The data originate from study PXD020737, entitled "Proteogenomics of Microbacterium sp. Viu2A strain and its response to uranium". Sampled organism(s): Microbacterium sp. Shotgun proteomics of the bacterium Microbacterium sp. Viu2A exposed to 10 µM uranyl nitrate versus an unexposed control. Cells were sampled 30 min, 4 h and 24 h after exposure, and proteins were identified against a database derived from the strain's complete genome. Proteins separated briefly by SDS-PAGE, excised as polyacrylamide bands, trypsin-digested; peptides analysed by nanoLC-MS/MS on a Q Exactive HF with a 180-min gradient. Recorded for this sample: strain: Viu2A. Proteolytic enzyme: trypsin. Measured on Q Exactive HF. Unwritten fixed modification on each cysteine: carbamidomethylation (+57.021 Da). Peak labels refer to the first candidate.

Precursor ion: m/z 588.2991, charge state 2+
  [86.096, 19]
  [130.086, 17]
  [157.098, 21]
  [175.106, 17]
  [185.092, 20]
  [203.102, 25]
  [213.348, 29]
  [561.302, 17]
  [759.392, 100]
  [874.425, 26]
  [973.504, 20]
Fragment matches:
| m/z | ion |
|---|---|
| 561.302 | y_5 |
| 759.392 | y_7 +PT |
| 874.425 | y_8 +D |
| 973.504 | y_9 +V |
| 203.102 | b_2 +TT |
| 185.092 | b_2-H2O |
| 175.106 | a_2 |
| 86.096 | imm. L/I |
Proposed peptide: TTVDPTSIADR
Certainty: probable
Mods: none
Mass error: +0.6 ppm
Matched intensity: 78%
Bond coverage: 4 of 10
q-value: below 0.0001
Neutral mass: 1174.584 Da